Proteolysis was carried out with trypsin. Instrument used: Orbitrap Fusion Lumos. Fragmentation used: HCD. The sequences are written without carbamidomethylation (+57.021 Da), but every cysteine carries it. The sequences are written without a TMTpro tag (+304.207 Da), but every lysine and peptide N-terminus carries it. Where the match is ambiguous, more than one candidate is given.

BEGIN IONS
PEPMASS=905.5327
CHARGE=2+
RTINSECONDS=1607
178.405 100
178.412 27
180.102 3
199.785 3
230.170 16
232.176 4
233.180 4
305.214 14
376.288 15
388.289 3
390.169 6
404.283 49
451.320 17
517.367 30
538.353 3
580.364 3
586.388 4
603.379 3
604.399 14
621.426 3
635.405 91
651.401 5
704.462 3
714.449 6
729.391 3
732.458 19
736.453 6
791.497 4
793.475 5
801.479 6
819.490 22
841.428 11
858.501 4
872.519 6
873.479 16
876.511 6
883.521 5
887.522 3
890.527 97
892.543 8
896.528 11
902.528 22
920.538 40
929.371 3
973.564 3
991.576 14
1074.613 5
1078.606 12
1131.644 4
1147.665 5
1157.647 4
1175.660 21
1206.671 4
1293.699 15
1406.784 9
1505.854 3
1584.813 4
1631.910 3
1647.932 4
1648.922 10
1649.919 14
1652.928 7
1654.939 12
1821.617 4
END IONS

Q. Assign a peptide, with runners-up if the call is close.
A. VLSQSTPGTPSK
Chance of being right: 0.99

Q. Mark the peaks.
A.
intact tag: 305.21
a1: 376.29
b1: 404.28
y1: 451.32
b2: 517.37
y2: 538.35
b3-18: 586.39
b3: 604.40
y3: 635.41
a4: 704.46
b4-18: 714.45
b4: 732.46
y4: 736.45
a5: 791.50
y5: 793.48
b5-18: 801.48
b5: 819.49
y6-18: 872.52
y6: 890.53
a6: 892.54
precursor-18^2: 896.53
b6-18: 902.53
b6: 920.54
y7-18: 973.56
y7: 991.58
b8: 1074.61
y8: 1078.61
a9: 1147.67
b9-18: 1157.65
b9: 1175.66
y9: 1206.67
y10: 1293.70
y11: 1406.78

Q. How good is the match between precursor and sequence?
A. The theoretical m/z is 905.5319, which gives an error of +0.8 ppm.